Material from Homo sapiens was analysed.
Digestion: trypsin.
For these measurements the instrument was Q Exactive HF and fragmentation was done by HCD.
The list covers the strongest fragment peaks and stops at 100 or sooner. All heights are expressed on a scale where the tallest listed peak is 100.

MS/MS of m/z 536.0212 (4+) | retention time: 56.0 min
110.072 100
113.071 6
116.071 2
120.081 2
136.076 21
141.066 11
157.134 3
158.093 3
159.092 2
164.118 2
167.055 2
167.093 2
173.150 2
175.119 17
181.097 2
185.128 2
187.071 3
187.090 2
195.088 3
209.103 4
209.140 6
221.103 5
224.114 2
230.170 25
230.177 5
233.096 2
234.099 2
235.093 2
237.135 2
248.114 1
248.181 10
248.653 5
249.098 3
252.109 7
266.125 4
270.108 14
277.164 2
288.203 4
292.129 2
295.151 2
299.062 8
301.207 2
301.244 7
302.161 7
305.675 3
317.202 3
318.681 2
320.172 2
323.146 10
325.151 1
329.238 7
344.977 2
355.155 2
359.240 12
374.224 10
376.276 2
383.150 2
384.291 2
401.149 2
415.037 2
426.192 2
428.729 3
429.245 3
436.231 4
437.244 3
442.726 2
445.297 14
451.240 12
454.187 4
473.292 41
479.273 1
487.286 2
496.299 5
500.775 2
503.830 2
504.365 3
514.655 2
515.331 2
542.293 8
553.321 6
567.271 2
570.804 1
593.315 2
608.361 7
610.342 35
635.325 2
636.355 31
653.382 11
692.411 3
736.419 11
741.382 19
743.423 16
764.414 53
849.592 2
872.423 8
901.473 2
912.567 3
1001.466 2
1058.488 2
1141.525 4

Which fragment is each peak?
175.119 y1+
288.203 y2+
359.240 y3+
496.299 y4+
248.653 y4++
553.321 y5+
277.164 y5++
610.342 y6+
305.675 y6++
741.382 y7+
872.423 y8+
1001.466 y9+
1058.488 y10+
1141.525 y11+
317.202 b1+
374.224 b2+
473.292 b3+
636.355 b4+
764.414 b5+
901.473 b6+
451.240 b6++
500.775 b7++
542.293 b8++
570.804 b9++
635.325 b10++
158.093 y1-NH3+
479.273 y4-NH3+
593.315 y6-NH3+
442.726 b6-NH3++
445.297 a3+
608.361 a4+
736.419 a5+
113.071 internal T(-18.01)G-CO
141.066 internal T(-18.01)G
157.134 internal AI-CO
167.093 internal GH-CO
185.128 internal AI
187.071 internal GE
195.088 internal GH
209.103 internal HA
209.140 internal HV-CO
237.135 internal HV
252.109 internal GGH
266.125 internal QH
270.108 internal T(-18.01)GE
292.129 internal YQ
302.161 internal HVT(-18.01)-H2O
320.172 internal HVT(-18.01)
323.146 internal GGHA
383.150 internal MGGH
401.149 internal T(-18.01)GEM
110.072 imm H
136.076 imm Y
230.170 intact tag

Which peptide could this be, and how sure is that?
* (+229.16)-SGVYQHVT(-18.01)GEMMGGHAIR [fairly high, 90%]

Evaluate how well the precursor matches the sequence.
Error +2.2 ppm vs. calculated m/z 536.0200.